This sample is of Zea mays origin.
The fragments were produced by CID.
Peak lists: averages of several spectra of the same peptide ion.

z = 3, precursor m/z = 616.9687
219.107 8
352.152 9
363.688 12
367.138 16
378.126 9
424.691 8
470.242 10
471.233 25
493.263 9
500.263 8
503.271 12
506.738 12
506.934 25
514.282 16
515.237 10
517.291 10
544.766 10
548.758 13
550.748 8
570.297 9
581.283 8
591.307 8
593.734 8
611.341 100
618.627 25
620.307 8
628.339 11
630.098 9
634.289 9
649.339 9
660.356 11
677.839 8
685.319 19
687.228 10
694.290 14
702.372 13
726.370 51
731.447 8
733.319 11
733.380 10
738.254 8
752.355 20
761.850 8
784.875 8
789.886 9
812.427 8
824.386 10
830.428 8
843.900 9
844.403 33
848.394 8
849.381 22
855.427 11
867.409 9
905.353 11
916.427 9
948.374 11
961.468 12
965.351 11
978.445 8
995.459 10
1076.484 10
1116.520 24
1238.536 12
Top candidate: YGLYHVDFQDPELPR, probability 0.99
Chemical formula: C86H121N21O25
Monoisotopic mass: 1847.8842 Da
Share of listed intensity explained: 33%
Bond coverage: 7 of 14
Residues the ladder does not order: Y1-H5, E12-R15
Identified fragments:
219.107 8 none
352.152 9 internal-HVD
363.688 12 y6^2
367.138 16 none
378.126 9 none
424.691 8 b7^2
470.242 10 none
471.233 25 internal-GLYH
493.263 9 none
500.263 8 none
503.271 12 none
506.738 12 none
506.934 25 none
514.282 16 y4
515.237 10 none
517.291 10 none
544.766 10 none
548.758 13 none
550.748 8 none
570.297 9 none
581.283 8 none
591.307 8 none
593.734 8 none
611.341 100 y5
618.627 25 none
620.307 8 none
628.339 11 none
630.098 9 none
634.289 9 b5
649.339 9 none
660.356 11 none
677.839 8 none
685.319 19 none
687.228 10 none
694.290 14 none
702.372 13 none
726.370 51 y6
731.447 8 none
733.319 11 none
733.380 10 b6
738.254 8 none
752.355 20 none
761.850 8 none
784.875 8 none
789.886 9 none
812.427 8 none
824.386 10 none
830.428 8 none
843.900 9 none
844.403 33 none
848.394 8 b7
849.381 22 none
855.427 11 none
867.409 9 none
905.353 11 none
916.427 9 none
948.374 11 none
961.468 12 none
965.351 11 none
978.445 8 none
995.459 10 b8
1076.484 10 none
1116.520 24 y9
1238.536 12 b10